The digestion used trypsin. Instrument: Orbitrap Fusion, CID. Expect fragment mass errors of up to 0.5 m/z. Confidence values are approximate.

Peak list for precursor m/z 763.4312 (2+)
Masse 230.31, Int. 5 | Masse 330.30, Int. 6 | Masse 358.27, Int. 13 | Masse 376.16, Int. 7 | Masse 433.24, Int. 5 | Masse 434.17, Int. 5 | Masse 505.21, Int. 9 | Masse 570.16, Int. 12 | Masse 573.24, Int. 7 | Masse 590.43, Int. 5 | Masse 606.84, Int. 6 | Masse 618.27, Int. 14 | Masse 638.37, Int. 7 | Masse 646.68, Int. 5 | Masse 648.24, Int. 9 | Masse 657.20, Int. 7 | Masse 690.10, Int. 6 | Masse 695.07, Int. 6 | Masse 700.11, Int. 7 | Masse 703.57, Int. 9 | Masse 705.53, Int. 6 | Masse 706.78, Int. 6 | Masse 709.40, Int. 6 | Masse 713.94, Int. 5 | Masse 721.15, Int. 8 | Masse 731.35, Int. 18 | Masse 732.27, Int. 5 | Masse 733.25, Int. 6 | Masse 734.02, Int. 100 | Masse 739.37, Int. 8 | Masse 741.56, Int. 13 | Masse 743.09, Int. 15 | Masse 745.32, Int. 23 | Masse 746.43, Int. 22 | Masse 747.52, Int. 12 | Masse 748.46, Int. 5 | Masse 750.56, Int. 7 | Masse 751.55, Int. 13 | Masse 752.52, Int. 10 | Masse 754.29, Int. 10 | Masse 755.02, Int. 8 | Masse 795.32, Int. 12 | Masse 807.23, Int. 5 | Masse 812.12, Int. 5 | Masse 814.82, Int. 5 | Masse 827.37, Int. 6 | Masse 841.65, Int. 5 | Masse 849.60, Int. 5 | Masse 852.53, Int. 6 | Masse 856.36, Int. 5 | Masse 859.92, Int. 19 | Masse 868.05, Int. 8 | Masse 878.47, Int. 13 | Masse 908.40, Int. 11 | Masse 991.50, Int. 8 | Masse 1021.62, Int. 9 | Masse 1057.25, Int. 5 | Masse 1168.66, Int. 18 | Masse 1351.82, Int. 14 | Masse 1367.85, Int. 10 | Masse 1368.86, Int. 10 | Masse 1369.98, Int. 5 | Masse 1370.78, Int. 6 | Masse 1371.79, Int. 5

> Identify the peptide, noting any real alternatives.
1. [TMT6plex]-QFLLFLTGSDR 99%

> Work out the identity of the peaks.
434.17  y4
648.24  y6
795.32  y7
908.40  y8
1021.62  y9
1168.66  y10
358.27  b1
505.21  b2
618.27  b3
731.35  b4
878.47  b5
991.50  b6
1351.82  b10
330.30  a1
590.43  a3
754.29  prec-H2O^2
732.27  b4 M+1

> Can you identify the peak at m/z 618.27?
m/z 618.27: b3, the first 3 residues (QFL), charge 1+.

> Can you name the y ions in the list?
y4, y6, y7, y8, y9 and y10.